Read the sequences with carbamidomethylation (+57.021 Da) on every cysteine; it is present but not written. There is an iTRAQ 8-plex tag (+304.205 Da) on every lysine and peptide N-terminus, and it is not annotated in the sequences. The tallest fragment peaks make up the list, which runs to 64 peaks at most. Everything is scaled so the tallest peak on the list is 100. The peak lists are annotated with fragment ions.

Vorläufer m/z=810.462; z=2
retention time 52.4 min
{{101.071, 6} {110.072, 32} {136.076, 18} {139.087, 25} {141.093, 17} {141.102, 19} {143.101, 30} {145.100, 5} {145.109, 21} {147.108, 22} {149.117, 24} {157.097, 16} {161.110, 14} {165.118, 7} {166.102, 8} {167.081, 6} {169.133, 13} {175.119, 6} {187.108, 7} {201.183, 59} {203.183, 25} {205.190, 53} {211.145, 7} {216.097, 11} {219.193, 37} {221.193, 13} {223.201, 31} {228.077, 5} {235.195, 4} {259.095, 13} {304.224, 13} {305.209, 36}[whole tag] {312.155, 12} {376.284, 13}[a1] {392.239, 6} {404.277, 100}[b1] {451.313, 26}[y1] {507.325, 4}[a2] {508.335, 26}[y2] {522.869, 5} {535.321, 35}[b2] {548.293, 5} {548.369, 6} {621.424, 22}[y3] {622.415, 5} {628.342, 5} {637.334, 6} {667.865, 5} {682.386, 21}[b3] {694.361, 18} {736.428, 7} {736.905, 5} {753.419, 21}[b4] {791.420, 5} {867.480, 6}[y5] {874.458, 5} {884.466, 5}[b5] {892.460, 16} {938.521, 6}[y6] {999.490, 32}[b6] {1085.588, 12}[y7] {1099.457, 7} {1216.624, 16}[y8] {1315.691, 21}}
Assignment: VMFAMDIGK
Confidence: 90%
Mods: only the fixed ones | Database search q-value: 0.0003

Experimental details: Proteins were digested with trypsin. The measurements were made on Q Exactive.